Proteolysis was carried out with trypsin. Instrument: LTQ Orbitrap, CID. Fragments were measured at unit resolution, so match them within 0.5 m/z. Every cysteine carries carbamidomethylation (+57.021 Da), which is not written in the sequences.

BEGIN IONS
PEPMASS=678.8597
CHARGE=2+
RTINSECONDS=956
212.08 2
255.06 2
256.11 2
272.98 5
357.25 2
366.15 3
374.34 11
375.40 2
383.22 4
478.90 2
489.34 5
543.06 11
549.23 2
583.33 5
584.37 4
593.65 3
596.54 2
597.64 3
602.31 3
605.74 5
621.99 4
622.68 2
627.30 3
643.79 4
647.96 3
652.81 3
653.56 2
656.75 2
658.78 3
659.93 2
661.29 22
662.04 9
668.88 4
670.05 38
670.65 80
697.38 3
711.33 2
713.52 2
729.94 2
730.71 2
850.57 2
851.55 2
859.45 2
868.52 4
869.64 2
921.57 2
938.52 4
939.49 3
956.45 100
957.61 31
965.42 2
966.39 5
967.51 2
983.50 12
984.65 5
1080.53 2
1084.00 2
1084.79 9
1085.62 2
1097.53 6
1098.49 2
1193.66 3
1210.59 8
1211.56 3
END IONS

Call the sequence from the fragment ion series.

The precursor at m/z 678.8597 with charge 2+ has a neutral mass of 1355.705 Da.

From the C-terminus, the y series, with water plus one proton (19.018) as its origin:
y? 374.34: +355.32 = residues left unassigned
y? 489.34: +115.00 = D
y? 602.31: +112.97 = L/I
y? 859.45: +257.14 = tentatively A + W, or C(+57.02) + P, or E + K/Q, or R + T, order unknown
y? 956.45: +97.00 = P
y? 1084.79: +128.34 = K/Q
From the final y ion to the full peptide (MH+): 271.92 = residues left unassigned

b-ion series, N-terminus onward, starting at 1.007 (a proton):
b? 272.98: +271.97 = residues left unassigned
b? 627.30: +354.32 = residues left unassigned
b? 868.52: +241.22 = tentatively K/Q + L/I, order unknown
b? 983.50: +114.98 = D
b? 1097.53: +114.03 = N
b? 1210.59: +113.06 = L/I
Beyond the last b ion, up to the whole peptide (MH+, less water): 128.11 = K/Q

Across the two ladders, b 627.30 to the complement of y 859.45: 129.03 = E
Across the two ladders, b 627.30 to the complement of y 602.31: 128.11 = K/Q

What the steps support is (271.97 Da)(K/Q)PE(K/Q)LDNL(K/Q); they leave the rest open. Mass does not tell L from I, so L stands for either.

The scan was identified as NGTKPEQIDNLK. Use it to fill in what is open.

NGT weighs 272.112, for the gap of 271.97.
Peptide mass: 1355.704 Da (calculated).

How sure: almost certain, 99%
Identified fragments:
374.34,y3
489.34,y4
602.31,y5
859.45,y7
956.45,y8
1084.79,y9
543.06,y9^2+
621.99,y11^2+
272.98,b3
627.30,b6
868.52,b8
983.50,b9
1097.53,b10
1210.59,b11
713.52,y6-17
938.52,y8-18
255.06,b3-18
383.22,b4-18
851.55,b8-17
966.39,b9-17
1080.53,b10-17
1193.66,b11-17
670.05,parent-18^2+
375.40,y3 isotope
869.64,b8 isotope
957.61,y8 isotope
967.51,b9-17 isotope
984.65,b9 isotope
1085.62,y9 isotope
1098.49,b10 isotope
1211.56,b11 isotope